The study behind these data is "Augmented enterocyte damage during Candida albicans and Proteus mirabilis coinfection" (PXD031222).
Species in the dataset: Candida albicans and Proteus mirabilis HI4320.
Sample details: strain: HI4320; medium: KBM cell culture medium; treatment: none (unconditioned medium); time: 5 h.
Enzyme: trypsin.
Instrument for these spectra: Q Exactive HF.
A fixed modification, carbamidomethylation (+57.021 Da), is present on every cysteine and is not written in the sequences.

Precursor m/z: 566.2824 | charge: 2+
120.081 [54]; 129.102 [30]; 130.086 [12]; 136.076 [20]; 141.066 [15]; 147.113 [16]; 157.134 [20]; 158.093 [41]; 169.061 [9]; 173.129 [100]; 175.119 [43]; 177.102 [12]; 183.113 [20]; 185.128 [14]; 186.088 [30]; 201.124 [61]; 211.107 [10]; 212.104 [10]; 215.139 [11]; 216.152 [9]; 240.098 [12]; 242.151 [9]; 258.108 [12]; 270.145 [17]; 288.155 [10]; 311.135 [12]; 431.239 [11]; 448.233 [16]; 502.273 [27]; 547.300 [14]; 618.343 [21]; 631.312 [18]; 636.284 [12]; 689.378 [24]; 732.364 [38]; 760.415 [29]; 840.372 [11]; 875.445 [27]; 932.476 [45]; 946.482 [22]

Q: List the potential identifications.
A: NAADAAAVAAMR, 0.99

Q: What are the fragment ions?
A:
158.093	a2
169.061	b2-NH3
175.119	y1
186.088	b2
240.098	b3-NH3
242.151	int. AAV
258.108	int. AAD
448.233	y4
547.300	y5
618.343	y6
689.378	y7
760.415	y8
875.445	y9
946.482	y10
Further peaks fit a co-eluting peptide: SISLTEAAANR (2+), giving b2 201.124, b3 288.155, y4 431.239, y5 502.273, y7 732.364, y9 932.476